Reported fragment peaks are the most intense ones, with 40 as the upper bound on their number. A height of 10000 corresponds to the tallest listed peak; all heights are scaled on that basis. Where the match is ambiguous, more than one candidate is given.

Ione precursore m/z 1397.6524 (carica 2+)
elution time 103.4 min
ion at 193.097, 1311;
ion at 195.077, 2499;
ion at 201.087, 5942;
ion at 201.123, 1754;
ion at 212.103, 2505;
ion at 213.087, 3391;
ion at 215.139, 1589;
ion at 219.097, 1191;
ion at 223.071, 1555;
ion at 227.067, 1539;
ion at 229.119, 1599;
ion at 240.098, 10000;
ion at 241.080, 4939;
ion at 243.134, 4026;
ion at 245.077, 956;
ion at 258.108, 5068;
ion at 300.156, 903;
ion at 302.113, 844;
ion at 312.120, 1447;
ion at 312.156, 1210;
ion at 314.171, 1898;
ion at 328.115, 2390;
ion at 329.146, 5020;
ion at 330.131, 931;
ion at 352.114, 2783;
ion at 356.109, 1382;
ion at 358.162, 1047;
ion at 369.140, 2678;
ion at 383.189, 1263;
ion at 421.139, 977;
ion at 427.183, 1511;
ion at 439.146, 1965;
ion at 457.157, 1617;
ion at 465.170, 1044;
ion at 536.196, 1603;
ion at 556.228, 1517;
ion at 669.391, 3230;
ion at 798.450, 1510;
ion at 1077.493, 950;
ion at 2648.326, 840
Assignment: LEAEGYDWIKQELGIEDETVEQEA
Confidence: 60%
Lower-ranked matches: anything else (40%)
Assignments: y2-H2O at 201.09, a2 at 215.14, y2 at 219.10, AEG-H2O internal at 240.10, b2 at 243.13, AEG internal at 258.11, ELG internal at 300.16, b3 at 314.17, y3-H2O at 329.15, y3-NH3 at 330.13, IED internal at 358.16, b9 at 1077.49

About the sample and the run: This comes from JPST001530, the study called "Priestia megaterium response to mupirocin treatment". The sample was prepared from Priestia megaterium NBRC 15308 = ATCC 14581. Experimental condition: strain: NBRC 15308 (ATCC 14581). The sample was digested using trypsin. MS instrument: Q Exactive.